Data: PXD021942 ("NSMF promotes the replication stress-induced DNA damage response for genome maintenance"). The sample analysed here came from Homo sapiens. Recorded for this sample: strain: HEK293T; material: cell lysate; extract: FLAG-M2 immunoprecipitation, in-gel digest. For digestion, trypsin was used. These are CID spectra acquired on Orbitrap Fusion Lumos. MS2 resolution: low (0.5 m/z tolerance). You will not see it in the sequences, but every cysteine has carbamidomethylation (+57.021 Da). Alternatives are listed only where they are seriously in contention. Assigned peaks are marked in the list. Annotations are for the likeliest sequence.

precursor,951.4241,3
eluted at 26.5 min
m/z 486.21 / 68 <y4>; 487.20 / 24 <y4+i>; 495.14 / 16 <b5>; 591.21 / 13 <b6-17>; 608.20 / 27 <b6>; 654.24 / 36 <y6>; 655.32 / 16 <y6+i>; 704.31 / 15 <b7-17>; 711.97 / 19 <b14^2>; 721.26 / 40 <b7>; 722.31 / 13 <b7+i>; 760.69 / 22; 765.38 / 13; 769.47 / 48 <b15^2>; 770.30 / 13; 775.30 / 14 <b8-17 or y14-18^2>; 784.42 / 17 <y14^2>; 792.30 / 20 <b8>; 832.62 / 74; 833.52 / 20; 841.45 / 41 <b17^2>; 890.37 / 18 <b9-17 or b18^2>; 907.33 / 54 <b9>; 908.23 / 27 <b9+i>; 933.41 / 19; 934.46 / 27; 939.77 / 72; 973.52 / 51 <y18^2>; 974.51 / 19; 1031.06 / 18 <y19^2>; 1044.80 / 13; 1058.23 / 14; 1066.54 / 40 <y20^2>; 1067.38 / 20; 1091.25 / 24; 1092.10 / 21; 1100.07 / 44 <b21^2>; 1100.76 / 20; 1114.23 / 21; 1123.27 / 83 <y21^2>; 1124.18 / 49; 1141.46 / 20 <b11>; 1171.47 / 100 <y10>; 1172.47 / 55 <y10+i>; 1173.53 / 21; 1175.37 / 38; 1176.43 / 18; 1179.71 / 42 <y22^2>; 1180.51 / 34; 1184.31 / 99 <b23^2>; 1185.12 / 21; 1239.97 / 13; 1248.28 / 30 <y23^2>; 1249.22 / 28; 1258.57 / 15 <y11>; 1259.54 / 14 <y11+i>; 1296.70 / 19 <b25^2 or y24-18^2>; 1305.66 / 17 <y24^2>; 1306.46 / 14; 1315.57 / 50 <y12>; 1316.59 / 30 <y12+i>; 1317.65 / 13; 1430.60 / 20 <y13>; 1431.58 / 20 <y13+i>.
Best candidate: NGADHLLADAYSGHDGSPEM[+31.9898]QPAPQNK (85%)
Molecular formula: C118H178N36O45S
Calculated mass: 2851.2467 Da
Cleavages seen: 15 of 26
Protein: NMDA receptor synaptonuclear signaling and neuronal migration factor (NSMF, Q6X4W1)
Location: 42-68
Organism: Homo sapiens
Residues whose order the peaks leave open: N1-A3, A10-Y11, S12-G13, P18-Q21, P22-A23, P24-K27